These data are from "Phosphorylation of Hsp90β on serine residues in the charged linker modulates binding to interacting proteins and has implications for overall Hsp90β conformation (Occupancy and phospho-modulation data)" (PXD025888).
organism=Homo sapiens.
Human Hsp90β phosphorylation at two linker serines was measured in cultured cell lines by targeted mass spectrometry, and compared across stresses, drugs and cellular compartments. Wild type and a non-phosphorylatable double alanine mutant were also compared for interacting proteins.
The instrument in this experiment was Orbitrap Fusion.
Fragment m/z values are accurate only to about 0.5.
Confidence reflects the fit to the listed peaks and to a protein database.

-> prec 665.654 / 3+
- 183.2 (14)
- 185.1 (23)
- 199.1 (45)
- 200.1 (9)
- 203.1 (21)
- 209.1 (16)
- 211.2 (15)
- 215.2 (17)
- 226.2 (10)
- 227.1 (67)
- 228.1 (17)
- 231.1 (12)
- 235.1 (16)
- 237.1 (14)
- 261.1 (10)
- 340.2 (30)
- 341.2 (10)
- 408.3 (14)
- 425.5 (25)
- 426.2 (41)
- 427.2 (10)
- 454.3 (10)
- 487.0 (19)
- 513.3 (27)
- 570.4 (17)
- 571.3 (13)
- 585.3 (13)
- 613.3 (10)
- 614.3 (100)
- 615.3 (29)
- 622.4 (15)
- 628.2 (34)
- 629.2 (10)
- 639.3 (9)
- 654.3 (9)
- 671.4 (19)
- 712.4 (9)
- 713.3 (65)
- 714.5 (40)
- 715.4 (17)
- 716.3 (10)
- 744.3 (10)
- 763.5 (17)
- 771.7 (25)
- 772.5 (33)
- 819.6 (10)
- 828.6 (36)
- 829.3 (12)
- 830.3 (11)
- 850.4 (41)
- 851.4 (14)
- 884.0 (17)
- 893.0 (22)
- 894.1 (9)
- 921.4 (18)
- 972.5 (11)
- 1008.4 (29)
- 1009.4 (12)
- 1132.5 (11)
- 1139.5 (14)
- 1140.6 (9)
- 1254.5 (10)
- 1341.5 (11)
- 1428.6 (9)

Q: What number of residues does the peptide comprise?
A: Length: 19 residues.

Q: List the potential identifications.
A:
#1 IPEINSSDMSAHVTSPSGR(+10) [secure, 99%]

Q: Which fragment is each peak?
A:
614.3,y6
227.1,b4^2
713.3,y7
426.2,y4
850.4,y8
828.6,y16^2
628.2,y12^2 or y18^3
340.2,b3
615.3,y6 M+1
1008.4,y10
513.3,y5
771.7,y15^2
185.1,y1
893.0,y17^2
671.4,y13^2
921.4,y9
570.4,y11^2
884.0,y17-H2O^2
211.2,b2
1139.5,y11
183.2,a2
851.4,y8 M+1
1009.4,y10 M+1
1341.5,y13
427.2,y4 M+1
1254.5,y12
1428.6,y14
1140.6,y11 M+1
654.3,b6

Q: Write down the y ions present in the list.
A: y1, y4, y5, y6, y7, y8, y9, y10, y11, y12, y13, y14, y15, y16 and y17.

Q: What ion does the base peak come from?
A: The peak at m/z 614.3 is y6: the last 6 residues (TSPSGR), charge 1+.

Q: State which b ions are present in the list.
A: b2, b3, b4 and b6.

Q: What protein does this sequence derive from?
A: Filamin-B (FLNB, O75369), residues 2121 to 2139.